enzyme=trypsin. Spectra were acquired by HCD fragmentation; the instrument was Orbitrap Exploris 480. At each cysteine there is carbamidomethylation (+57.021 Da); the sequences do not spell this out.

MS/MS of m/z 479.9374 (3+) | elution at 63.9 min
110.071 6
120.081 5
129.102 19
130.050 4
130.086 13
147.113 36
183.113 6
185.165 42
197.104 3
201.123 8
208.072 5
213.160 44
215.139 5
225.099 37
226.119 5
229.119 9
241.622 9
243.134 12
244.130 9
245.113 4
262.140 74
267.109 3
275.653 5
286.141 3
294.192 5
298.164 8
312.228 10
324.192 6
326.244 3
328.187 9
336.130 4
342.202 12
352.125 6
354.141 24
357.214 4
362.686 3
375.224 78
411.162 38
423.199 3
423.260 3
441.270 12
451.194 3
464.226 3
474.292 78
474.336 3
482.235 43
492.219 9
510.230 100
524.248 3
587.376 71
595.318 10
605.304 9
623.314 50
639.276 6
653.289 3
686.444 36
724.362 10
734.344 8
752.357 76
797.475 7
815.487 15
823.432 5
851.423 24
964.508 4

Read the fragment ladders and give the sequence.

Converting the precursor at m/z 479.9374 (3+) to neutral mass gives 1436.790 Da.

Here is the y series, read from the C-terminus and starting from water plus a proton (19.018):
y1 147.113: +128.095 = K
y2 262.140: +115.027 = D
y3 375.224: +113.084 = L/I
y4 474.292: +99.068 = V
y5 587.376: +113.084 = L/I
y6 686.444: +99.068 = V
y7 815.487: +129.043 = E
MH+ minus the last y ion: 622.31 = an open gap

Here is the b series, read from the N-terminus and starting from a proton (1.007):
b2 225.099: +224.092 = tentatively H + S, order unknown
b3 354.141: +129.042 = E
b4 411.162: +57.021 = G
b5 510.230: +99.068 = V
b6 623.314: +113.084 = L/I
b7 752.357: +129.043 = E
b8 851.423: +99.066 = V
b9 964.508: +113.085 = L/I

So far the sequence reads {224.092}EGVLEVLVLDK, with masses in place of the unread parts. Read L as L or I.

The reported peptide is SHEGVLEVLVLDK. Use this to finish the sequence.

224.092: SH, 224.091 by calculation
Total: 1436.787 Da calculated, 1436.790 Da from the precursor.

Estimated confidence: 99%
Ions assigned: 510.230 = b_5 | 474.292 = y_4 | 375.224 = y_3 | 752.357 = b_7 | 262.140 = y_2 | 587.376 = y_5 | 623.314 = b_6 | 213.160 = internal VL | 482.235 = a_5 | 185.165 = internal VL-CO | 411.162 = b_4 | 225.099 = b_2 | 147.113 = y_1 | 686.444 = y_6 | 354.141 = b_3 | 851.423 = b_8 | 129.102 = y_1-H2O | 815.487 = y_7 | 130.086 = y_1-NH3 | 342.202 = internal VLE | 441.270 = internal VLEV | 243.134 = internal LE | 595.318 = a_6 | 312.228 = internal VLV | 724.362 = a_7 | 605.304 = b_6-H2O | 229.119 = internal EV | 492.219 = b_5-H2O | 328.187 = internal VLD | 244.130 = y_2-H2O | 734.344 = b_7-H2O | 201.123 = internal EV-CO | 797.475 = y_7-H2O | 110.071 = immonium H | 324.192 = internal VLE-H2O | 294.192 = y_5²⁺ | 823.432 = a_8 | 215.139 = internal LE-CO | 336.130 = b_3-H2O | 245.113 = y_2-NH3 | 357.214 = y_3-H2O | 964.508 = b_9 | 286.141 = internal EGV | 267.109 = internal HE | 326.244 = internal LVL | 423.199 = internal HEGV | 197.104 = a_2